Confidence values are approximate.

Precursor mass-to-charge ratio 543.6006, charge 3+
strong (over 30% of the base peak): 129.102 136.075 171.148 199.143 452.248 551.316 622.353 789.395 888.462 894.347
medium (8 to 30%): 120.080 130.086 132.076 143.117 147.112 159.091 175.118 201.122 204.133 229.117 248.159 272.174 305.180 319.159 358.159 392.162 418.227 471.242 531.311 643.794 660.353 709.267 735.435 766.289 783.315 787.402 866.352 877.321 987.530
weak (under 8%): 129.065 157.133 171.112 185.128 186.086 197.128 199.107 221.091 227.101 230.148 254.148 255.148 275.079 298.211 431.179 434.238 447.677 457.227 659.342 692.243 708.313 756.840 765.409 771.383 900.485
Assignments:
147.112: y1
248.159: y2
305.180: y3
452.248: y4
551.316: y5
622.353: y6
735.435: y7
275.079: b2
431.179: b3
709.267: b5
766.289: b6
894.347: b7
447.677: b7++
129.102: y1-H2O
130.086: y1-NH3
230.148: y2-H2O
434.238: y4-H2O
692.243: b5-NH3
877.321: b7-NH3
866.352: a7
143.117: internal AV-CO
157.133: internal IA-CO
171.112: internal AV
185.128: internal IA
186.086: internal GQ
120.080: imm F
136.075: imm Y
Best match: NC(+57.02)RYDGQIAVFGTK (prob. 0.99)
PTMs: carbamidomethylation on C2
Backbone bonds with an ion: 11 of 13
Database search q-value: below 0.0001
Protein match: E1 ubiquitin-activating enzyme (uba1, A0A671UQN0)
Observed mass: 1627.780 Da
Stretches of unproven order: N1-C2, Y4-D5

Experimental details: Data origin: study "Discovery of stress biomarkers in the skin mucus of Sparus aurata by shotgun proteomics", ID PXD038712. Sample from Sparus aurata. Protease used: trypsin. Which instrument? Q Exactive.